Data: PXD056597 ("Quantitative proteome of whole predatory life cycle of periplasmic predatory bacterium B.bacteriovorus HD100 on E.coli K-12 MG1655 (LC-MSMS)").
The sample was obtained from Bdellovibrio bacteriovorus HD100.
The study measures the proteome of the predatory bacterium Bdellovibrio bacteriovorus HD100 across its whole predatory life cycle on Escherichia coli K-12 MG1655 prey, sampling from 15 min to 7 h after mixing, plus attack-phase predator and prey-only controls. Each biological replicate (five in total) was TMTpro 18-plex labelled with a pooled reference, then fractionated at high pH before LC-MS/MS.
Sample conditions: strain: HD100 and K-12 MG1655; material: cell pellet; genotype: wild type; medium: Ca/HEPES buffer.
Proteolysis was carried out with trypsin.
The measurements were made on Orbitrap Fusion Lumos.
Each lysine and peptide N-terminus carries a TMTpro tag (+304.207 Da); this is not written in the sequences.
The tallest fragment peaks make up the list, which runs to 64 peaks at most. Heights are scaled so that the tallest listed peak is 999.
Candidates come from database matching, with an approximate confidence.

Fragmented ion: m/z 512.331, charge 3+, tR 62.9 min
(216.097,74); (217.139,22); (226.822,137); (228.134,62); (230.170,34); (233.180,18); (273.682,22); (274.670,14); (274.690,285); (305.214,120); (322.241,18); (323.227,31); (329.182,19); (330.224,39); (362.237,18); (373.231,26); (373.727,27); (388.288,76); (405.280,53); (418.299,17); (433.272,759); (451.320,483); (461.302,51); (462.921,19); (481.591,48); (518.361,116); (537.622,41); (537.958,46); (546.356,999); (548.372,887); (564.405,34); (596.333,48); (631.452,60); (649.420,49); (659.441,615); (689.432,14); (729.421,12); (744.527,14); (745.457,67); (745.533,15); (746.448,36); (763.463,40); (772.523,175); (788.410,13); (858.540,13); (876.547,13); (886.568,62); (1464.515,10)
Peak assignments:
216.10 → NT internal
228.13 → LN internal
274.69 → y2^2
305.21 → whole tag
329.18 → LNT internal
373.23 → y4-18^2
405.28 → a1
433.27 → b1
451.32 → y1
518.36 → a2
546.36 → b2
548.37 → y2
649.42 → y3
659.44 → b3
744.53 → a4
745.46 → y4-18
763.46 → y4
772.52 → b4
858.54 → y5-18
876.55 → y5
886.57 → b5
Possible sequences:
#1 QIILNTPK 0.99
PTMs: only the fixed ones
Formula: C58[13C]14H125N13[15N]4O18
Share of listed intensity explained: 84%
Backbone bonds with an ion: 7 of 7
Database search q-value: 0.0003
Source protein: Nucleotide sugar epimerase/dehydratase (wbpM, Q6MMD5)
Location: 310-317
Protein's organism: Bdellovibrio bacteriovorus
Residues the ladder does not order: none